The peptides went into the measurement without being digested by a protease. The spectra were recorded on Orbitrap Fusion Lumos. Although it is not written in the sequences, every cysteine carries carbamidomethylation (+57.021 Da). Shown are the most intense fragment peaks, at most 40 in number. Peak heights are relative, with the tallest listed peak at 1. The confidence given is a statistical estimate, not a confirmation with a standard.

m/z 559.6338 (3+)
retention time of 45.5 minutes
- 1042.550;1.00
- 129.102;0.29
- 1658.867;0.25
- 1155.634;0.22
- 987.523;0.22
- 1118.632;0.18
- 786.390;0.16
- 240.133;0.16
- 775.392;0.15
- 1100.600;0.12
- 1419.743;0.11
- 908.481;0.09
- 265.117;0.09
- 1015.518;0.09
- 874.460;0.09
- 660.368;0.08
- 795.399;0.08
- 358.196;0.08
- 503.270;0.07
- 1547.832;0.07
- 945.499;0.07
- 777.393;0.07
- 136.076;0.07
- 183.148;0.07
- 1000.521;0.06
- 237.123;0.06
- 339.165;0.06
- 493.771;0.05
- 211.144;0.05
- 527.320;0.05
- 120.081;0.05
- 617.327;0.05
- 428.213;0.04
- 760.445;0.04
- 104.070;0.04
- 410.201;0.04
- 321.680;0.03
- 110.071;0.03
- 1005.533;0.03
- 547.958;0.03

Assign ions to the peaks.
660.368: y5+; 775.392: y6+ +D; 874.460: y7+ +V; 945.499: y8+ +A; 1042.550: y9+ +P; 1155.634: y10+ +L; 1419.743: y12+ +TY; 1547.832: y13+ +K; 321.680: y5-H2O++; 240.133: b2-H2O+; 617.327: b5-H2O+; 183.148: internal LP-CO; 211.144: internal LP; 237.123: internal TY-CO; 265.117: internal TY; 136.076: imm(Y)

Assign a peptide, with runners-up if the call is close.
EKTYLPAVDEKLRD (confident, 99%)

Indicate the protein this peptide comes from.
Apolipoprotein C-II (APOC2, P02655, Homo sapiens), residues 60 to 73.

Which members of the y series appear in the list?
y5, y6, y7, y8, y9, y10, y12 and y13.